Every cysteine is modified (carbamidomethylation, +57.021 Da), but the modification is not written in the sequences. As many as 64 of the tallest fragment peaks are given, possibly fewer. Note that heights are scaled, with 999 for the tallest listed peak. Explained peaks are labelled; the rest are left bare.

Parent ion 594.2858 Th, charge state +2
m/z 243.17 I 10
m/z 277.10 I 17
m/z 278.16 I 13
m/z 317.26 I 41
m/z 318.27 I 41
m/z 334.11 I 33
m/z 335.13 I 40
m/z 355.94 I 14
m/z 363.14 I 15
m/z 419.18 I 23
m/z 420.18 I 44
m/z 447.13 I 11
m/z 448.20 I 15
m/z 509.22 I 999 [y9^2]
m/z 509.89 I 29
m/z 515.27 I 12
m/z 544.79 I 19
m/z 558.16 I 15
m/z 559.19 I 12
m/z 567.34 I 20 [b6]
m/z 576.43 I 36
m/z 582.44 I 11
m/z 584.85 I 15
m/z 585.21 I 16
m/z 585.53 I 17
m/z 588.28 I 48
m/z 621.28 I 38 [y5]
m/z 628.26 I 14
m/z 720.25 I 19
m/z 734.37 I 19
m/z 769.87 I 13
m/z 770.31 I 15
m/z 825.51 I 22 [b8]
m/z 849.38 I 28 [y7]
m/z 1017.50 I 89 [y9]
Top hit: VAPADIEEGMR, 99%
Modifications: none | Monoisotopic mass: 1186.5652 Da | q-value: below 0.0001 | Precursor neutral mass: 1186.557 Da | Order not shown by the fragments: V1-A2, P3-A4, D5-I6, G9-R11

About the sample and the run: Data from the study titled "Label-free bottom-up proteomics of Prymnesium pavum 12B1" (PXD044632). The sample analysed here came from Prymnesium parvum. Sample conditions: strain: 12B1; material: lyophilized cell pellet; extract: tryptic peptides (urea/SDS lysate). Proteolysis: trypsin. For these measurements the instrument was Orbitrap Fusion and fragmentation was done by CID. Fragments were measured at unit resolution, so match them within 0.5 m/z.